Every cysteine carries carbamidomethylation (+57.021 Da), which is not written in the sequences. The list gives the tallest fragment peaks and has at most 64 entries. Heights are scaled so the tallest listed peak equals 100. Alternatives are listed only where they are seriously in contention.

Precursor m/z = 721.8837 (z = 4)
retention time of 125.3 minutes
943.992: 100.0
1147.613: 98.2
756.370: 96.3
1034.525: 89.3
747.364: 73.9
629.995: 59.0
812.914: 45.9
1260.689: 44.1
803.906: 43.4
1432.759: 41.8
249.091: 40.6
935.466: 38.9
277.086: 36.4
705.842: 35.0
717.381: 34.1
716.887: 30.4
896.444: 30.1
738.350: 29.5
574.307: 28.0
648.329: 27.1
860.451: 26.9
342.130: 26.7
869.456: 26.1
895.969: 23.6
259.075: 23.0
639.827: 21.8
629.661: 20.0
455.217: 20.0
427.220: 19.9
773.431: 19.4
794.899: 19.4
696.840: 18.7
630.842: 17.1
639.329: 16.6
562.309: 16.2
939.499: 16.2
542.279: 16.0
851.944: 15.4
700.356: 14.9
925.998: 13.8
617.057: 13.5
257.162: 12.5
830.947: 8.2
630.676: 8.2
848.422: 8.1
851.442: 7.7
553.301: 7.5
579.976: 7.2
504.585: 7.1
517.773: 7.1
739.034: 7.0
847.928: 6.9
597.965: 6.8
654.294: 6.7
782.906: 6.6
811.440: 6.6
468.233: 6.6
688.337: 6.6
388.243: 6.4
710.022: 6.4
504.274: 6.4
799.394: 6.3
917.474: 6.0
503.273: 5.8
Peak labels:
388.243  y3 +GRR
503.273  y4 +D
562.309  y9²⁺
648.329  y11²⁺ +GD
705.842  y12²⁺ +D
756.370  y13²⁺ +T
504.585  y13³⁺
812.914  y14²⁺ +L
542.279  y14³⁺
869.456  y15²⁺ +L
579.976  y15³⁺
925.998  y16²⁺ +L
654.294  b6
935.466  b9 +PLA
468.233  b9²⁺
1034.525  b10 +V
517.773  b10²⁺
1147.613  b11 +L
574.307  b11²⁺
1260.689  b12 +L
630.842  b12²⁺
553.301  y9-H2O²⁺
639.329  y11-H2O²⁺
639.827  y11-NH3²⁺
696.840  y12-H2O²⁺
747.364  y13-H2O²⁺
803.906  y14-H2O²⁺
860.451  y15-H2O²⁺
917.474  y16-NH3²⁺
717.381  precursor-H2O⁴⁺
Assignment: DSSQVHPLAVLLLTDGDVHIRDDGRR [strong]
PTMs: none
Chemical formula: C122H202N40O41
Monoisotopic mass: 2883.4951 Da
Error: +3.7 ppm
Intensity explained: 56%
Bonds covered: 11 of 25
Organism: Homo sapiens
Order taken from the database: D1-H6, P7-A9, G16-D17, V18-D22, G24-R26

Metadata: The biological source of the sample is Homo sapiens. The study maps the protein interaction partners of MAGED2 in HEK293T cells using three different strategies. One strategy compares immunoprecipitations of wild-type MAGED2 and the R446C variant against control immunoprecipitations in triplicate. Conditions of this sample: strain: HEK293T; material: cells. Proteolysis: trypsin. The data were collected using HCD fragmentation.